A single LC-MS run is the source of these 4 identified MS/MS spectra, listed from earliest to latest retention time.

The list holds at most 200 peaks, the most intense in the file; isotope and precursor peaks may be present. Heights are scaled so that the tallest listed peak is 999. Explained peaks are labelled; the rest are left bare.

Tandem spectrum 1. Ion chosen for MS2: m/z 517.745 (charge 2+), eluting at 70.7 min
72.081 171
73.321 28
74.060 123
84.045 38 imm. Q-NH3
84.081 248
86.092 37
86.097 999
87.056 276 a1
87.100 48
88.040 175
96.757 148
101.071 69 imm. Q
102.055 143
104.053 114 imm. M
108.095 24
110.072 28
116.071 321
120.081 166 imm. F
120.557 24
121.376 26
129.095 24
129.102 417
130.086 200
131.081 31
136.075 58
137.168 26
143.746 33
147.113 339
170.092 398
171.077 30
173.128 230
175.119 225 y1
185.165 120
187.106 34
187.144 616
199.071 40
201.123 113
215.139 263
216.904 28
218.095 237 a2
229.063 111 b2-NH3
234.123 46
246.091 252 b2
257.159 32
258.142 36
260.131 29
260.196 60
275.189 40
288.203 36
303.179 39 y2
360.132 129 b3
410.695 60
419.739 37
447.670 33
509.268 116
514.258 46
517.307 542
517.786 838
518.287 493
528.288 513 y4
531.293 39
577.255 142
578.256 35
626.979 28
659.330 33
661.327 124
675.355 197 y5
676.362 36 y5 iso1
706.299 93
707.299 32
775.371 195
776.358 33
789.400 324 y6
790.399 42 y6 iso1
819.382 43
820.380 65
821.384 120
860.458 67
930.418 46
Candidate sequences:
- NMNFPQQR, probability 0.99
Explained intensity: 23% | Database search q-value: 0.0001 | Neutral mass: 1033.475 Da | Stretches of unproven order: N1-M2, P5-Q6

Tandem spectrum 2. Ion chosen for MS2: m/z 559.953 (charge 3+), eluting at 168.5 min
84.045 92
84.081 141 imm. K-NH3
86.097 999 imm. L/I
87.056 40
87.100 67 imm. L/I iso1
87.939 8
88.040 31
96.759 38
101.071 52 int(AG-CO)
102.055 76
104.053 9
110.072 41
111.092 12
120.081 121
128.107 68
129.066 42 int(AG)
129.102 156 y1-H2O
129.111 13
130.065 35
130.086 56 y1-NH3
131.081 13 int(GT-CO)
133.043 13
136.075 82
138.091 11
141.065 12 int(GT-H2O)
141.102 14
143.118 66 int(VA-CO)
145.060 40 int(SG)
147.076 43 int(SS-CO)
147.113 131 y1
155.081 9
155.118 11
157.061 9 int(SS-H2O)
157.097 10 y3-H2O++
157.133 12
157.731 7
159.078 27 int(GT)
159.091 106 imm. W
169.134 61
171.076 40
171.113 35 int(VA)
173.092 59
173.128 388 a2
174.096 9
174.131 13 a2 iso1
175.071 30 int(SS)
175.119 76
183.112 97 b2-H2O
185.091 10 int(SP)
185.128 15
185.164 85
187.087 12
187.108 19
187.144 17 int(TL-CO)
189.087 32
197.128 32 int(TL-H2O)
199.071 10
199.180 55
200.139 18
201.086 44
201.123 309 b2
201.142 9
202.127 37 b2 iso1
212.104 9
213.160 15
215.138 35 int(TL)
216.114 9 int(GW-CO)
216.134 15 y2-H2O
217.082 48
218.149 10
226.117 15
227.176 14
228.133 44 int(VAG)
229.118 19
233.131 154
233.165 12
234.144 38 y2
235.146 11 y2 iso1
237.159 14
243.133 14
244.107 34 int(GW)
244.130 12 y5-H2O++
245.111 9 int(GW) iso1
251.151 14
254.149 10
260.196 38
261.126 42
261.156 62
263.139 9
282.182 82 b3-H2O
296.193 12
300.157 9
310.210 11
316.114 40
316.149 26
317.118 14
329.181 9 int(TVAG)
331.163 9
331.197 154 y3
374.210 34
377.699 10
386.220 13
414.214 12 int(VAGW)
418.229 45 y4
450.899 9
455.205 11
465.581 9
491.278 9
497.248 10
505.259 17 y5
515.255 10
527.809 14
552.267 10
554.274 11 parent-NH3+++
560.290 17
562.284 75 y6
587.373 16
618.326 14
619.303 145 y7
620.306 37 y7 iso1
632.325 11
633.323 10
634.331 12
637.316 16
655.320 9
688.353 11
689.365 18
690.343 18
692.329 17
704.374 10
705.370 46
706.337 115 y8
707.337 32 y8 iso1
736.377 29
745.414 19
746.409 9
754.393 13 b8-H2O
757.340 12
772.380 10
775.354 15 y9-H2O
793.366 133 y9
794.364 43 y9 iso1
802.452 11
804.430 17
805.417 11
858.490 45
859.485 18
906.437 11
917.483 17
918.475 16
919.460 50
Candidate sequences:
- VTVAGWGTLSSGGSSPSK, probability 0.99
Explained intensity: 62% | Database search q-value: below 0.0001 | Neutral mass: 1676.837 Da | Stretches of unproven order: V1-T2, V3-L9

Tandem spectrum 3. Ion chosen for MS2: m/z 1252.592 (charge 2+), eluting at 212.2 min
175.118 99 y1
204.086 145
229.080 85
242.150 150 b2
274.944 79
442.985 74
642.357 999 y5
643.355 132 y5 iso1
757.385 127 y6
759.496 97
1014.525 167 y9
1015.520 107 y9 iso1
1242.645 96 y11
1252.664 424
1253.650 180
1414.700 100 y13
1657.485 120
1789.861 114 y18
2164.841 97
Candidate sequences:
- LQEADSAGGSSSTADLGSLDPQLER, probability 0.90
Explained intensity: 62% | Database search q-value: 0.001 | Neutral mass: 2503.169 Da | Stretches of unproven order: L1-Q2, E3-A7, G8-S12, T13-A14, D15-L16, G17-L19, P21-E24

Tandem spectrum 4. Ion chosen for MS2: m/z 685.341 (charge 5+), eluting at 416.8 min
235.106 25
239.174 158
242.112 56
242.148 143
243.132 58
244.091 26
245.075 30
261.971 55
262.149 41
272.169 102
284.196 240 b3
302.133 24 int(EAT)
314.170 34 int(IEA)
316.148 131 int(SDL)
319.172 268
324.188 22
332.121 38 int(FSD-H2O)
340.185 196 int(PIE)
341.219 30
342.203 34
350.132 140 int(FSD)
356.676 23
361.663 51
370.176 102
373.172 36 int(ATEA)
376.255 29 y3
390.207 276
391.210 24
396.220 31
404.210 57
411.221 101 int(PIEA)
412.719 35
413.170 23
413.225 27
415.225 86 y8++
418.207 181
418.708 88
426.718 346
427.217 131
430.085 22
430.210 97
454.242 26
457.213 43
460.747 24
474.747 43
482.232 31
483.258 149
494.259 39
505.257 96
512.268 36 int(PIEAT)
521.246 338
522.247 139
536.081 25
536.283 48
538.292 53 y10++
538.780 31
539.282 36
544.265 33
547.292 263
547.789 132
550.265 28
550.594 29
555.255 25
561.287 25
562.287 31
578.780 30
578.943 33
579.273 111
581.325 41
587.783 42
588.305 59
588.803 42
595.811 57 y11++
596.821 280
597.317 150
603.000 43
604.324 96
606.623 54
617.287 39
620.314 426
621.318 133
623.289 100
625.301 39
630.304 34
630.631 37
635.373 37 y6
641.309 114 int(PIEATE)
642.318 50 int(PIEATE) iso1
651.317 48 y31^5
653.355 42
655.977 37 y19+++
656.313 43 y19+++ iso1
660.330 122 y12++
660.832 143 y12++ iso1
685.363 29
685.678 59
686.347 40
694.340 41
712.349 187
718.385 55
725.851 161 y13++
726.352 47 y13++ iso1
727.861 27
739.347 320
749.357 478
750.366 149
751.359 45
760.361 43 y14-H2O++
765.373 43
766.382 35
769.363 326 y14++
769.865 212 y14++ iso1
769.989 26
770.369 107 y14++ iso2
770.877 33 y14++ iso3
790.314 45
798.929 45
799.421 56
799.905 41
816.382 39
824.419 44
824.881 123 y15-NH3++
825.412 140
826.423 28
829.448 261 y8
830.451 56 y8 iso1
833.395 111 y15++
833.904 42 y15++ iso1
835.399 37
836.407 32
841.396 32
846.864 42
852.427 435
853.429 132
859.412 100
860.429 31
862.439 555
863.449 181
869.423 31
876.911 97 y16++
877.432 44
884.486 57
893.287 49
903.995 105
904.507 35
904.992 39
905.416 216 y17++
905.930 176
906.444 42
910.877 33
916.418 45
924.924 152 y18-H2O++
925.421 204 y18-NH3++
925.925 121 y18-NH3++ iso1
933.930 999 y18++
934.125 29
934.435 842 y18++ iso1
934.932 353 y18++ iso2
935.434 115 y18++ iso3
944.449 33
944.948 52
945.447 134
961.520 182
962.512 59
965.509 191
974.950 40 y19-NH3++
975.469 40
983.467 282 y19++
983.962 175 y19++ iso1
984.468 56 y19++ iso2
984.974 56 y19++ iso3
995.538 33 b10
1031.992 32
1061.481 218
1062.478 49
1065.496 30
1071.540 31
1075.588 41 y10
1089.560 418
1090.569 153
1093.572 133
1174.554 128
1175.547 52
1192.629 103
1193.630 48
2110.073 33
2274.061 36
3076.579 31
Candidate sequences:
- GLLPIEATEAFSDLVGGSQSMEDFVGHTSATKK, probability 0.90
Explained intensity: 36% | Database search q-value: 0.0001 | Neutral mass: 3421.669 Da | Stretches of unproven order: G1-L2, P4-A10, F11-L14, F24-V25, G26-H27, T28-A30, T31-K33

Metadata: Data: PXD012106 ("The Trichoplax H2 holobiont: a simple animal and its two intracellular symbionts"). Material from Trichoplax sp. H2 was analysed. Experimental condition: material: whole animals. Protease for the digest: trypsin. Spectra from Q Exactive, fragmentation method HCD.